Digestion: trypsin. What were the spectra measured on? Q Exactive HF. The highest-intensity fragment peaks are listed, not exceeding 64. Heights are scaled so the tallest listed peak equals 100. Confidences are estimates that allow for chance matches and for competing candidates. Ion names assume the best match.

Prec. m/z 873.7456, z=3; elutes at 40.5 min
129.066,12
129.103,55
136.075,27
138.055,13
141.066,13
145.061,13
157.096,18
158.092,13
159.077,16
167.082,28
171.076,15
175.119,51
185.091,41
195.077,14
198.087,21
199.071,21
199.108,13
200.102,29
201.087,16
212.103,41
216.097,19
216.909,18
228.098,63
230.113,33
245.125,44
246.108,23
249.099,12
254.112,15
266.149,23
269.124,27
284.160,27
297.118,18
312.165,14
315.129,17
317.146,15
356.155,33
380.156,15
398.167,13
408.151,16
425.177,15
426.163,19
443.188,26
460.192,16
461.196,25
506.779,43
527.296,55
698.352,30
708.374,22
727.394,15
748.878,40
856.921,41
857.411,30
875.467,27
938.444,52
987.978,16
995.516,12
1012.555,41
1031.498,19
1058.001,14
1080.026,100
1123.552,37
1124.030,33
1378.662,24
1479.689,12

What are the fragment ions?
136.075,Imm-Y
141.066,int GT-H2O
145.061,b2
157.096,int SP-CO
158.092,y1-NH3
159.077,int GT
167.082,int SP-H2O
175.119,y1
185.091,int SP
198.087,int QS-H2O
199.108,int TP
212.103,int PN
216.097,int QS
228.098,b3-H2O
230.113,int TQ
246.108,b3
266.149,int PSV-H2O
269.124,int PNG
284.160,int PSV
312.165,y3-NH3
317.146,int TQS
356.155,b4-H2O
443.188,b5-H2O
461.196,b5
506.779,y9++
527.296,y5
698.352,y13++
748.878,y14++
856.921,y16++
938.444,y17++
987.978,y18++
995.516,y9-NH3
1012.555,y9
1031.498,y19++
1080.026,y20++
1123.552,y21++
1378.662,y13-NH3

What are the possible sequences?
SGTQSPSVYSETPNGDERSIPTGPR, near certain, 99%

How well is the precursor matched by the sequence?
The theoretical value, m/z 873.7476, yields a relative error of -2.2 ppm.